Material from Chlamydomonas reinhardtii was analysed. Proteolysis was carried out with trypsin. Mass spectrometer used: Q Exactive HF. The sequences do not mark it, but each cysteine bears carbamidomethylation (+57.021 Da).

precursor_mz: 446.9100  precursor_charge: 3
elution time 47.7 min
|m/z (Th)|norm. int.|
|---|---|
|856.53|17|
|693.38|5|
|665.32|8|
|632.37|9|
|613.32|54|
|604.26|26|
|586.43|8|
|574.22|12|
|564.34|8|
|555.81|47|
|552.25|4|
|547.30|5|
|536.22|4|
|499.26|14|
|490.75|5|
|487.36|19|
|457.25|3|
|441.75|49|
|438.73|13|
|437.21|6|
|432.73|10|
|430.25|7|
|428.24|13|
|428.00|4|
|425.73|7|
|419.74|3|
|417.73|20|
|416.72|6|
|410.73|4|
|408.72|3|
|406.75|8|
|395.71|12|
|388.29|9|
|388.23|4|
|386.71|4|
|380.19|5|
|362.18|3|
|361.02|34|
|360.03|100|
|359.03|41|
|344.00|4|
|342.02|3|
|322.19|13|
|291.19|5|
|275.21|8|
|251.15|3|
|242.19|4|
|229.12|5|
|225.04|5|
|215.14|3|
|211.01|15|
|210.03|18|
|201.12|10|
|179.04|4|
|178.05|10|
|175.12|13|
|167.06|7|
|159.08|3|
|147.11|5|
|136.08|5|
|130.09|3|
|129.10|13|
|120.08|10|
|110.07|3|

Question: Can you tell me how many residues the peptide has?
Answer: The peptide has 11 residues.

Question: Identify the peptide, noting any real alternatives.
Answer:
1. IDLDTAEHLRR (prob. 0.99)

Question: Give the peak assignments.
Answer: {"613.32": "y10++", "441.75": "y7++", "555.81": "y9++", "499.26": "y8++", "175.12": "y1+", "201.12": "a2+", "564.34": "y4-NH3+", "229.12": "b2+", "291.19": "y4++", "380.19": "internal EHL", "693.38": "y5-NH3+", "547.30": "y9-NH3++", "490.75": "y8-NH3++", "110.07": "immonium H"}

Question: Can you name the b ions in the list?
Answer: b2.